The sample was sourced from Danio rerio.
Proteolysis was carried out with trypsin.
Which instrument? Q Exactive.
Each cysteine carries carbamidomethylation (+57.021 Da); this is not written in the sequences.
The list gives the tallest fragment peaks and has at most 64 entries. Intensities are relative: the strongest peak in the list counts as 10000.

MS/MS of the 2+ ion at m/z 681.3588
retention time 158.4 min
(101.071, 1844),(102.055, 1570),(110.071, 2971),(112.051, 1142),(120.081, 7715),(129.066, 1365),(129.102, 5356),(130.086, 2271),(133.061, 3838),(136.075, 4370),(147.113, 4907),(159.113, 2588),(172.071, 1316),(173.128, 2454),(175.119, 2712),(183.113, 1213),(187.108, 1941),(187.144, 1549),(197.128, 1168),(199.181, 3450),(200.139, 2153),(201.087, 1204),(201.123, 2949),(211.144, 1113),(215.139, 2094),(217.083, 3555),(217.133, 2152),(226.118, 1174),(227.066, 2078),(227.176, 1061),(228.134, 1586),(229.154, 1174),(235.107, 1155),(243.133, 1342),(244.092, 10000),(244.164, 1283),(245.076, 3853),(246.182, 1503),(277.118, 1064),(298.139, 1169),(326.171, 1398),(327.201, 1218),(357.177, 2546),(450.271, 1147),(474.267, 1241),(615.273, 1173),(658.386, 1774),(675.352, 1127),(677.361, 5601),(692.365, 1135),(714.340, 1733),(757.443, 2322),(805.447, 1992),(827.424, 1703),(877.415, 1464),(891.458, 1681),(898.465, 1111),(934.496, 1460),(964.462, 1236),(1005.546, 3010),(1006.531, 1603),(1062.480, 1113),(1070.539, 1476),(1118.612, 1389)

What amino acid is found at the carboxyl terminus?
It is lysine (K).

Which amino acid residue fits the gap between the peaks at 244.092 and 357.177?
Observed difference: 113.085. Matching residue: leucine or isoleucine (L/I). Residue mass: 113.084.

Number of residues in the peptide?
The peptide is 12 residues long.

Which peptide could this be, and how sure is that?
DQLAELQNGFVK (confidence 99%)

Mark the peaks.
244.092 b2+
120.081 Imm-F
129.102 y1-H2O+
147.113 y1+
1005.546 y9+
357.177 b3+
130.086 y1-NH3+
227.066 b2-NH3+
805.447 y7+
101.071 Imm-Q
102.055 Imm-E
246.182 y2+
934.496 y8+
1118.612 y10+
229.154 y2-NH3+
450.271 y4+
692.365 y6+
675.352 y6-NH3+

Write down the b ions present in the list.
b2 and b3.

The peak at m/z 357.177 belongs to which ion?
Peak at m/z 357.177, assigned b3+: the first 3 residues (DQL), charge 1+.

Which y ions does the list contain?
y1, y2, y4, y6, y7, y8, y9 and y10.